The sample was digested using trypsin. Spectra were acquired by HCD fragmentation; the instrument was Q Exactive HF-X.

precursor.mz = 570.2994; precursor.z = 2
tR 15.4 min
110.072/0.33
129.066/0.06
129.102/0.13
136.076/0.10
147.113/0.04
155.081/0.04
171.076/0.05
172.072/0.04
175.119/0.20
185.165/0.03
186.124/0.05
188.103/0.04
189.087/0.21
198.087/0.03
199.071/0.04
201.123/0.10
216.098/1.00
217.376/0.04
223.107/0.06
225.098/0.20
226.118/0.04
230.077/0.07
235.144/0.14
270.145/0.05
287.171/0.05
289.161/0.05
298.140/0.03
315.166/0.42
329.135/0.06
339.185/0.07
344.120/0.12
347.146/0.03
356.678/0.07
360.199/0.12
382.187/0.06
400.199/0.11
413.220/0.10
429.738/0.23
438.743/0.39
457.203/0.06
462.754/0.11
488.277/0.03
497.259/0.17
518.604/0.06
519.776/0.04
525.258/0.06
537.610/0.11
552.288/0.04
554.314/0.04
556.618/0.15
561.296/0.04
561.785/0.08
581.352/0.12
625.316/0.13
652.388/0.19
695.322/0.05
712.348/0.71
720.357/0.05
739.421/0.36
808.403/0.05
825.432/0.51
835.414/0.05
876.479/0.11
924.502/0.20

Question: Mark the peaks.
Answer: 175.12 y1, 289.16 y2, 360.20 y3, 497.26 y4, 625.32 y5, 712.35 y6, 356.68 y6^2, 825.43 y7, 413.22 y7^2, 924.50 y8, 462.75 y8^2, 519.78 y9^2, 216.10 b2, 315.17 b3, 695.32 y6-NH3, 808.40 y7-NH3, 198.09 b2-H2O, 199.07 b2-NH3, 298.14 b3-NH3, 382.19 b7-NH3^2, 188.10 a2, 287.17 a3, 561.30 prec-H2O^2, 561.79 prec-NH3^2, 201.12 LS internal, 110.07 H immonium

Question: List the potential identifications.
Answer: TNVLSQHANR, 0.99
Probably mixed in: YVHSAGVIHR/2 at m/z 569.81, with 400.20 b3, 581.35 y5, 652.39 y6, 739.42 y7, 876.48 y8